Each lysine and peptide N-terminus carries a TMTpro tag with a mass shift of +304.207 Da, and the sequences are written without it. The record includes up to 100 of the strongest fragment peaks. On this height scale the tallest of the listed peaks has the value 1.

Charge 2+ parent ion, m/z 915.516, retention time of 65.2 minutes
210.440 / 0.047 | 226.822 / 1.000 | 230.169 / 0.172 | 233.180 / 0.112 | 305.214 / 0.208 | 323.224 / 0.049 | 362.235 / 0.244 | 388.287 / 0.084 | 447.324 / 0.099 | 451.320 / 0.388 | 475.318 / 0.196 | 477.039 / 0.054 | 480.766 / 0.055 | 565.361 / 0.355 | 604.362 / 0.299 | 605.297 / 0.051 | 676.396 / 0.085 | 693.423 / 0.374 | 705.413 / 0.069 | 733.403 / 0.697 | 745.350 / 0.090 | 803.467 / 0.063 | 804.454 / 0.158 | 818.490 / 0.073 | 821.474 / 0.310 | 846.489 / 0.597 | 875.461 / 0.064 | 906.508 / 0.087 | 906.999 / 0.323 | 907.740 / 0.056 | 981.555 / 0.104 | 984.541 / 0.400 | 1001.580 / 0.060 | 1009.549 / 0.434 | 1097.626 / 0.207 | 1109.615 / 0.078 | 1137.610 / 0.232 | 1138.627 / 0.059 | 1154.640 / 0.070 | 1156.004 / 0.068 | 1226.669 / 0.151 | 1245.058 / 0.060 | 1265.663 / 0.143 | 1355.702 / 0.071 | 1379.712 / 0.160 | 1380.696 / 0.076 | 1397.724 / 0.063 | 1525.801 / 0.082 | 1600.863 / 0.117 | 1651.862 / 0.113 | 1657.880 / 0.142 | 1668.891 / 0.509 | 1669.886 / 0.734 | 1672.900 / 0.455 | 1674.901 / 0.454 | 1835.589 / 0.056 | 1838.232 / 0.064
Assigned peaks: 305.214 -> cleaved tag | 362.235 -> b_1+ | 447.324 -> a_2+ | 451.320 -> y_1+ | 475.318 -> b_2+ | 565.361 -> y_2+ | 604.362 -> b_3+ | 676.396 -> y_3-NH3+ | 693.423 -> y_3+ | 705.413 -> a_4+ | 733.403 -> b_4+ | 803.467 -> y_4-H2O+ | 804.454 -> y_4-NH3+ | 818.490 -> a_5+ | 821.474 -> y_4+ | 846.489 -> b_5+ | 906.508 -> prec-H2O++ | 906.999 -> prec-NH3++ | 981.555 -> a_6+ | 984.541 -> y_5+ | 1009.549 -> b_6+ | 1097.626 -> y_6+ | 1109.615 -> a_7+ | 1137.610 -> b_7+ | 1226.669 -> y_7+ | 1265.663 -> b_8+ | 1355.702 -> y_8+ | 1379.712 -> b_9+
Proposed peptide: GLEELYQQNK
Conf.: 99%
Mods: only the fixed ones
Cleavages seen: 9 of 9
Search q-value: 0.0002
Source protein: Glutathione peroxidase (B9G79_15750, A0A1Z3NBU9)
Residues: 45-54
Protein's organism: Bdellovibrio bacteriovorus
Observed mass: 1829.017 Da
Residues the ladder does not order: none

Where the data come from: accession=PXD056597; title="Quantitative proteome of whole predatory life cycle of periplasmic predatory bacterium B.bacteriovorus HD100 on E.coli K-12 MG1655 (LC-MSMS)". Derived from Bdellovibrio bacteriovorus HD100. Recorded for this sample: strain: HD100 and K-12 MG1655; material: cell pellet; genotype: wild type; medium: Ca/HEPES buffer. Digestion was done with trypsin. Measured on Orbitrap Fusion Lumos.